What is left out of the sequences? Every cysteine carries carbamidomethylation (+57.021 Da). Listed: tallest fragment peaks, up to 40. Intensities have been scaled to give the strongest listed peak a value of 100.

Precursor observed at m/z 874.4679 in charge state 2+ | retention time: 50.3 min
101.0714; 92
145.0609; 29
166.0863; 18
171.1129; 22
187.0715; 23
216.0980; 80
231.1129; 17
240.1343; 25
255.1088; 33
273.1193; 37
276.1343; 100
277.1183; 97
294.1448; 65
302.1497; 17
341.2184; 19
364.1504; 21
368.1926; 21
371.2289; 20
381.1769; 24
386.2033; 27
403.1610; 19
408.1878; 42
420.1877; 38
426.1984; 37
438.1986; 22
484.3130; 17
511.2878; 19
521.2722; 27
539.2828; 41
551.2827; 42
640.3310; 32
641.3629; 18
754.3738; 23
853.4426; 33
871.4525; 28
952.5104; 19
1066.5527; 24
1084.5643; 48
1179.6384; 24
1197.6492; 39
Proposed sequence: EGVGTITGGVVGGLLGSQF
Probability correct: 90%
Calculated monoisotopic mass: 1746.9152 Da
Bonds covered: 8 of 18
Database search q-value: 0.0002
Termini: one end was not made by the enzyme
Order taken from the database: E1-G2, V3-V10, V11-G13
Interpreted peaks: {"101.0714": "immonium Q", "145.0609": "internal-GS", "166.0863": "y1", "171.1129": "internal-GL", "187.0715": "b2", "216.0980": "internal-SQ", "255.1088": "internal-GSQ-H2O", "273.1193": "internal-GSQ", "276.1343": "y2-H2O", "277.1183": "y2-NH3", "294.1448": "y2", "341.2184": "internal-GGLL", "364.1504": "y3-NH3", "371.2289": "internal-VGTI", "381.1769": "y3", "386.2033": "internal-LGSQ", "420.1877": "y4-H2O", "426.1984": "b5-H2O", "438.1986": "y4", "539.2828": "b6-H2O", "551.2827": "y5", "640.3310": "b7-H2O", "754.3738": "b9-H2O", "853.4426": "b10-H2O", "871.4525": "b10", "952.5104": "b11-H2O", "1066.5527": "b13-H2O", "1084.5643": "b13", "1179.6384": "b14-H2O", "1197.6492": "b14"}

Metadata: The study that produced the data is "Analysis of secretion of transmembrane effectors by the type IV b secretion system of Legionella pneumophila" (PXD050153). The sample is from Legionella pneumophila. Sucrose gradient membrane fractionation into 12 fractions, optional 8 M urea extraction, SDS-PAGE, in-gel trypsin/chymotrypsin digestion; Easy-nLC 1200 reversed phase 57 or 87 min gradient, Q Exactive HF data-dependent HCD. Protease for the digest: trypsin. Fragmentation = HCD.